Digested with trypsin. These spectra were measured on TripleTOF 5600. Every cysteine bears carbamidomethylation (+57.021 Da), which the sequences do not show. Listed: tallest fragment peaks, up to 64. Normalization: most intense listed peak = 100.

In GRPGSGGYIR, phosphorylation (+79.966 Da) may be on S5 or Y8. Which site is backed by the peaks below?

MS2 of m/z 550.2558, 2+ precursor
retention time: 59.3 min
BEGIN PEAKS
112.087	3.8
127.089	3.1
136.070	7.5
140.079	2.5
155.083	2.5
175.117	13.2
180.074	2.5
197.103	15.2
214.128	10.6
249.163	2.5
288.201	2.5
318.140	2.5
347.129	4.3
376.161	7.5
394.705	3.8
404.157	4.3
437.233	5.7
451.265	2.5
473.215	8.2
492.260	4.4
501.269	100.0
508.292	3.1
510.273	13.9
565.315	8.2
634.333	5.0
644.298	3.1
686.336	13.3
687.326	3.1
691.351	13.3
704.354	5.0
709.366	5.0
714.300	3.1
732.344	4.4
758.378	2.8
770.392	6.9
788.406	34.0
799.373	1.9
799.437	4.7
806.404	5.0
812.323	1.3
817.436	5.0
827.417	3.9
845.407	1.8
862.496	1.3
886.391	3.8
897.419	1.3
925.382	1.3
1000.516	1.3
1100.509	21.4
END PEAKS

S5 is the modified position, so the peptide reads GRPGS[Phospho]GGYIR. Compatible with y3 at 451.265, y4 at 508.292 and y5 at 565.315: S5. Not compatible: Y8.

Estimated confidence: 99%
Fragment ions:
112.087	imm. R-NH3
175.117	y1
197.103	b2-NH3
214.128	b2
288.201	y2
394.705	y8-H3PO4²⁺
437.233	b5-H3PO4
451.265	y3
501.269	parent-H3PO4²⁺
508.292	y4
565.315	y5
634.333	y6-H3PO4
691.351	y7-H3PO4
714.300	y6-H2O
788.406	y8-H3PO4
812.323	b8
827.417	b9-H3PO4
886.391	y8
925.382	b9